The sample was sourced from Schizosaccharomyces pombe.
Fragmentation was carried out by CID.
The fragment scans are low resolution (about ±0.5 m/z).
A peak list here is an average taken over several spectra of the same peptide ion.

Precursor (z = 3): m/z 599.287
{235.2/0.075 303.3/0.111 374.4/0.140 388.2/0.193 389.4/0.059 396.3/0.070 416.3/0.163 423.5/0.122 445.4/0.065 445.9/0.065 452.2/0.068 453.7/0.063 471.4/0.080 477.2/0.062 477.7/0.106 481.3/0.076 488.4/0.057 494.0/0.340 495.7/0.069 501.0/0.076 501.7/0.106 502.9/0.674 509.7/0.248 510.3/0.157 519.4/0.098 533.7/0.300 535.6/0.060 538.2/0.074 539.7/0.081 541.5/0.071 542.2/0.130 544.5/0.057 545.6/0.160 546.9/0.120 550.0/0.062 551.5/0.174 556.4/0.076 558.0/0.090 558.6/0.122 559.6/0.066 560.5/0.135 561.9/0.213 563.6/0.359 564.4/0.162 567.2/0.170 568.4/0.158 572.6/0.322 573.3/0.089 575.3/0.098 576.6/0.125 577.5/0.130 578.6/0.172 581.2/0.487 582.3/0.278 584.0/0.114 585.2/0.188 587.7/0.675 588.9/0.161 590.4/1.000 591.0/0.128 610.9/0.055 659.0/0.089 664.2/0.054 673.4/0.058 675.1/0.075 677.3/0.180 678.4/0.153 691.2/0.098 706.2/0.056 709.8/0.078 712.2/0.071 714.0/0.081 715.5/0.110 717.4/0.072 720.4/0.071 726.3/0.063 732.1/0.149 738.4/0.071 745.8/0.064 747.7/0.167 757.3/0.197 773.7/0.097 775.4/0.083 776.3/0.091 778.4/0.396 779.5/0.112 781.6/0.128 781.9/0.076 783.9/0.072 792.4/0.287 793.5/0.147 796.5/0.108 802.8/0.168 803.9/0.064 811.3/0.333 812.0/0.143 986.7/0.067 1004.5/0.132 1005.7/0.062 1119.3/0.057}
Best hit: SM[Oxidation]KPAFNPETNM[Oxidation]LQR
How sure: very strong
Chemical formula: C75H122N22O25S2; Calculated monoisotopic mass: 1794.8393 Da; Explained intensity: 25%; Protein: Mitochondrial inner membrane protease subunit 2 (SPBC336.13c, Q9UST2); Residues: 46-60; Organism: Schizosaccharomyces pombe; Order not shown by the fragments: S1-M2, P4-N7, P8-E9, N11-M12
Labelled peaks: b2 (235.2), y2 (303.3), y3 (416.3), y8-H2O^2+ (494.0), y8^2+ (502.9), b9^2+ (509.7), b10^2+ (560.5), y5 (677.3), y12^2+ (717.4), b13-H2O^2+ (738.4), b13^2+ (747.7), y6 (778.4), y6 iso1 (779.5), y13^2+ (781.6), b7 (792.4), b7 iso1 (793.5), b14^2+ (811.3), y8 (1004.5)